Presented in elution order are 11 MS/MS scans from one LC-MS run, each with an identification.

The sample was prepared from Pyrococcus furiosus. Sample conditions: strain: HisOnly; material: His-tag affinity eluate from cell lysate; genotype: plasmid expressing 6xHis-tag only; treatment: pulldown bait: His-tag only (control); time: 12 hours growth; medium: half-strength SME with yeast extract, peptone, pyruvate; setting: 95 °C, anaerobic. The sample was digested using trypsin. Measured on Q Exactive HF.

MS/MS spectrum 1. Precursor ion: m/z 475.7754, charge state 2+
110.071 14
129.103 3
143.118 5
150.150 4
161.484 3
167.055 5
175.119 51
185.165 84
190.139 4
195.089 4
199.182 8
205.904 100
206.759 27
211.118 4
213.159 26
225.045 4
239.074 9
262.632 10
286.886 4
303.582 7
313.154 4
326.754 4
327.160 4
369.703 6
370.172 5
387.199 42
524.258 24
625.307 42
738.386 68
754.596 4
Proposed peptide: VIITHPDR
Assignment confidence: confident
Other possibilities: none close
Mass error: +1.8 ppm; Matched intensity: 65%; Backbone bonds with an ion: 5 of 7; Observed mass: 949.536 Da
Fragment ions: 185.165 = a2 | 738.386 = y6 | 175.119 = y1 | 625.307 = y5 | 387.199 = y3 | 213.159 = b2 | 524.258 = y4 | 110.071 = imm(H) | 262.632 = y4²⁺ | 369.703 = y6²⁺ | 370.172 = y3-NH3 | 313.154 = y5²⁺

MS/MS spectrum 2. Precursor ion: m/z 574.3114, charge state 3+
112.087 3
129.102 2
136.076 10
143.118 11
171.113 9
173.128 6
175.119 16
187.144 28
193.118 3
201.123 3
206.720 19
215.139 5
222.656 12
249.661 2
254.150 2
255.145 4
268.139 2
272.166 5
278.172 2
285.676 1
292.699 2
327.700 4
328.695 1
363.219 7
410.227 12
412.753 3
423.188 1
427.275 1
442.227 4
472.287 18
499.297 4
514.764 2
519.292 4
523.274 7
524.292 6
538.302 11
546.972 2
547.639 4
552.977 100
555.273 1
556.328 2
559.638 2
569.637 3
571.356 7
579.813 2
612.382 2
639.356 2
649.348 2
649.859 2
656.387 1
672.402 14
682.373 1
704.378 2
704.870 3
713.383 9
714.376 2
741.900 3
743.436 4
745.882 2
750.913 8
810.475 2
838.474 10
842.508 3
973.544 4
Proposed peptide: TLQRIPEYM[+15.9949]ELRR
Assignment confidence: confident
Other possibilities: none close
Mass error: +1.9 ppm; Matched intensity: 51%; Backbone bonds with an ion: 6 of 12; Observed mass: 1719.912 Da
Fragment ions: 552.977 = precursor-CH4SO³⁺ | 187.144 = a2 | 175.119 = y1 | 410.227 = y6-CH4SO²⁺ | 222.656 = y3²⁺ | 136.076 = imm(Y) | 838.474 = b7 | 523.274 = y8-CH4SO²⁺ | 215.139 = b2 | 499.297 = b4 | 442.227 = y6²⁺ | 112.087 = imm(R-NH3) | 278.172 = y4-H2O²⁺ | 612.382 = b5 | 656.387 = y5-CH4SO | 427.275 = y3-NH3 | 555.273 = y8²⁺

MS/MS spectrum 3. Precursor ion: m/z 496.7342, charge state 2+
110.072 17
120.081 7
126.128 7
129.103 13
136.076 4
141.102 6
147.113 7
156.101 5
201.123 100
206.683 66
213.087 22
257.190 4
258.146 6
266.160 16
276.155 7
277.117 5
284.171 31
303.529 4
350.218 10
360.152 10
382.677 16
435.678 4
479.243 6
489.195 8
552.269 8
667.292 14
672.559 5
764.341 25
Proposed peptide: DIPDFEEK
Assignment confidence: confident
Other possibilities: none close
Mass error: +4.0 ppm; Matched intensity: 57%; Backbone bonds with an ion: 5 of 7; Observed mass: 991.454 Da
Fragment ions: 201.123 = a2 | 764.341 = y6 | 213.087 = internal-PD | 382.677 = y6²⁺ | 667.292 = y5 | 129.103 = y1-H2O | 360.152 = internal-PDF | 489.195 = internal-PDFE | 552.269 = y4 | 120.081 = imm(F) | 276.155 = y2 | 147.113 = y1 | 258.146 = y2-H2O | 277.117 = internal-FE

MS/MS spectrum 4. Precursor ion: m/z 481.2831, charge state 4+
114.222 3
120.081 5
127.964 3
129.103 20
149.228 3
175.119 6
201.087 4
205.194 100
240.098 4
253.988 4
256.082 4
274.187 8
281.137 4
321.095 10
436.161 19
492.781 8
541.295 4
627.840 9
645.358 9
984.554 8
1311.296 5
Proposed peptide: LKEIAIGVNPNKEIEVR
Assignment confidence: probable
Other possibilities: none close
Mass error: +1.9 ppm; Matched intensity: 21%; Backbone bonds with an ion: 5 of 16; Observed mass: 1921.103 Da
Fragment ions: 627.840 = y11²⁺ | 645.358 = y5 | 984.554 = y8 | 274.187 = y2 | 492.781 = y8²⁺ | 175.119 = y1 | 541.295 = y9-NH3²⁺

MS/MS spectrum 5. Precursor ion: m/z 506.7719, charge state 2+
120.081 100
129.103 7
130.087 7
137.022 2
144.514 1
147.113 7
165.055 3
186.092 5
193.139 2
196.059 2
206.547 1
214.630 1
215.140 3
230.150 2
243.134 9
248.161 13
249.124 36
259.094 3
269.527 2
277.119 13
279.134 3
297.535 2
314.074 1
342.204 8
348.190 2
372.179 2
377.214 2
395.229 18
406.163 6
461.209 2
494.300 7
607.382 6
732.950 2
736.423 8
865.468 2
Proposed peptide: FEEIVFTK
Assignment confidence: confident
Other possibilities: none close
Mass error: +1.5 ppm; Matched intensity: 89%; Backbone bonds with an ion: 7 of 7; Observed mass: 1011.529 Da
Fragment ions: 120.081 = imm(F) | 249.124 = a2 | 395.229 = y3 | 248.161 = y2 | 277.119 = b2 | 243.134 = internal-EI | 736.423 = y6 | 342.204 = internal-EIV | 147.113 = y1 | 494.300 = y4 | 130.087 = y1-NH3 | 129.103 = y1-H2O | 406.163 = b3 | 607.382 = y5 | 259.094 = internal-EE | 215.140 = internal-EI-CO | 372.179 = internal-EEI | 865.468 = y7 | 348.190 = internal-VFT | 230.150 = y2-H2O

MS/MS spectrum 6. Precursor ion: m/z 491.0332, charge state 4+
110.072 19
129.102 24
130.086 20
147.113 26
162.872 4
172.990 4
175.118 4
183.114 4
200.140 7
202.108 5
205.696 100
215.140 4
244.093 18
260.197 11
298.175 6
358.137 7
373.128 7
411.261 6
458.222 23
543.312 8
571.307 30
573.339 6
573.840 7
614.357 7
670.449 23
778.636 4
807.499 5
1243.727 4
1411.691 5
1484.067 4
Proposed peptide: KAEELLDQNIHPSIIIK
Assignment confidence: probable
Other possibilities: none close
Mass error: +2.2 ppm; Matched intensity: 62%; Backbone bonds with an ion: 7 of 16; Observed mass: 1960.104 Da
Fragment ions: 571.307 = b5 | 147.113 = y1 | 129.102 = y1-H2O | 670.449 = y6 | 458.222 = b4 | 130.086 = y1-NH3 | 110.072 = imm(H) | 244.093 = internal-DQ | 260.197 = y2 | 543.312 = a5 | 200.140 = b2 | 358.137 = internal-DQN | 573.840 = y10-NH3²⁺ isotope | 298.175 = internal-PSI | 411.261 = internal-PSII | 573.339 = y10-NH3²⁺ | 807.499 = y7 | 183.114 = b2-NH3

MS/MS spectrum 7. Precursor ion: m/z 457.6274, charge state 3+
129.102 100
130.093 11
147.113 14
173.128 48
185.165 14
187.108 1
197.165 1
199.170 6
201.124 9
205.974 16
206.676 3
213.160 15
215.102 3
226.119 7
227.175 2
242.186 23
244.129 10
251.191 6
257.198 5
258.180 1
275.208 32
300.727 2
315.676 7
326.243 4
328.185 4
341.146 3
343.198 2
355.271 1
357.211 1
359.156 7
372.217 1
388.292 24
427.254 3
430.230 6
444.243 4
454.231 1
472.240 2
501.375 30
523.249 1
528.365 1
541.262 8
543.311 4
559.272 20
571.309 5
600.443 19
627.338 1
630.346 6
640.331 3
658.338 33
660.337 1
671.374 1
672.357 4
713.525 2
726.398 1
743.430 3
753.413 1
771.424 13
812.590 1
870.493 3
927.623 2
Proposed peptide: SLDKDVLVILKK
Assignment confidence: confident
Other possibilities: none close
Mass error: +4.3 ppm; Matched intensity: 86%; Backbone bonds with an ion: 10 of 11; Observed mass: 1369.860 Da
Fragment ions: 129.102 = y1-H2O | 173.128 = a2 | 658.338 = b6 | 275.208 = y2 | 501.375 = y4 | 388.292 = y3 | 242.186 = internal-LK | 559.272 = b5 | 600.443 = y5 | 213.160 = internal-VL | 147.113 = y1 | 185.165 = internal-VL-CO | 771.424 = b7 | 244.129 = internal-DK | 201.124 = b2 | 541.262 = b5-H2O | 359.156 = internal-DKD | 630.346 = a6 | 251.191 = y4²⁺ | 257.198 = y2-H2O | 326.243 = internal-LVI | 444.243 = b4 | 328.185 = internal-DVL | 640.331 = b6-H2O | 427.254 = internal-DVLV | 215.102 = internal-DV | 743.430 = a7 | 870.493 = b8 | 227.175 = internal-IL | 343.198 = internal-KDV | 927.623 = y8 | 713.525 = y6 | 300.727 = y5²⁺ | 472.240 = internal-LDKD | 258.180 = y2-NH3 | 753.413 = b7-H2O | 355.271 = internal-ILK | 528.365 = y9²⁺ | 187.108 = internal-DV-CO | 357.211 = internal-LDK | 812.590 = y7

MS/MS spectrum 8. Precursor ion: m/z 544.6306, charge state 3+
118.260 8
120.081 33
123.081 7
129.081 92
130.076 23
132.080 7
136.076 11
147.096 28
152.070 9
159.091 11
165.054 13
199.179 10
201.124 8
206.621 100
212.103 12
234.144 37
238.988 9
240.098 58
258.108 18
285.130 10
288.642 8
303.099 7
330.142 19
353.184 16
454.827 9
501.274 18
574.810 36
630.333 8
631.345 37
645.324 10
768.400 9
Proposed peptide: EQLLFSLRPANESK
Assignment confidence: probable
Other possibilities: none close
Mass error: +1.3 ppm; Matched intensity: 39%; Backbone bonds with an ion: 5 of 13; Observed mass: 1630.870 Da
Fragment ions: 240.098 = b2-H2O | 234.144 = y2 | 631.345 = b5 | 574.810 = y10²⁺ | 120.081 = imm(F) | 501.274 = y9²⁺ | 258.108 = b2 | 353.184 = b3-H2O | 645.324 = y6

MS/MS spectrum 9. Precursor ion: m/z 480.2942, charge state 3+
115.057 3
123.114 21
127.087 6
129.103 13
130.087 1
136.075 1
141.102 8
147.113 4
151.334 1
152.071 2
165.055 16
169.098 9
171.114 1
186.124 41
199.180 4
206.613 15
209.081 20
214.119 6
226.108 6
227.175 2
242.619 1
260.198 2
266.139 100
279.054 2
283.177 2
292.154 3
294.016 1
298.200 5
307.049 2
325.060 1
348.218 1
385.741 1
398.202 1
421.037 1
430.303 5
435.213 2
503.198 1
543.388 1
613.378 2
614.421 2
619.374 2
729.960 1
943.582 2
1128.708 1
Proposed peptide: NVPGKDTLAIGLLK
Assignment confidence: confident
Other possibilities: none close
Mass error: +3.6 ppm; Matched intensity: 26%; Backbone bonds with an ion: 8 of 13; Observed mass: 1437.861 Da
Fragment ions: 186.124 = a2 | 129.103 = y1-H2O | 214.119 = b2 | 430.303 = y4 | 147.113 = y1 | 943.582 = y9 | 283.177 = a3 | 260.198 = y2 | 613.378 = y12²⁺ | 614.421 = y6 | 130.087 = y1-NH3 | 1128.708 = y11 | 543.388 = y5 | 398.202 = internal-PGKD

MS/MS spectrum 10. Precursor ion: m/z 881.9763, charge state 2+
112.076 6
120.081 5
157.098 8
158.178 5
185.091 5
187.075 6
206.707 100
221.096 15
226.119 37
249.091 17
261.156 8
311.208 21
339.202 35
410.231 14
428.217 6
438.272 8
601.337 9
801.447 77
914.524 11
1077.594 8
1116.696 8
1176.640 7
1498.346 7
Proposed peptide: M[+15.9949]TPGAIVYIPGSSVINK
Assignment confidence: probable
Other possibilities: none close
Mass error: +2.6 ppm; Matched intensity: 56%; Backbone bonds with an ion: 5 of 16; Observed mass: 1761.938 Da
Fragment ions: 801.447 = y8 | 226.119 = internal-PGA | 339.202 = internal-PGAI | 249.091 = b2 | 221.096 = a2 | 914.524 = y9 | 601.337 = internal-PGAIVY | 438.272 = internal-PGAIV | 1077.594 = y10 | 261.156 = y2 | 428.217 = internal-PGSSV | 185.091 = b2-CH4SO

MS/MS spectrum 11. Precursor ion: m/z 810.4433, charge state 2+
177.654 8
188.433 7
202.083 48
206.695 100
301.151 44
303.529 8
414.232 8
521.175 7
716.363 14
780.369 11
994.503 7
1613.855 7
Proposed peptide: SNVIVLTLPM[+15.9949]EM[+15.9949]LK
Assignment confidence: probable
Other possibilities: none close
Mass error: +2.9 ppm; Matched intensity: 52%; Backbone bonds with an ion: 5 of 13; Observed mass: 1618.872 Da
Fragment ions: 202.083 = b2 | 301.151 = b3 | 716.363 = y6-CH4SO | 780.369 = y6 | 414.232 = b4 | 994.503 = y8 | 521.175 = internal-PM[+15.9949]EM[+15.9949]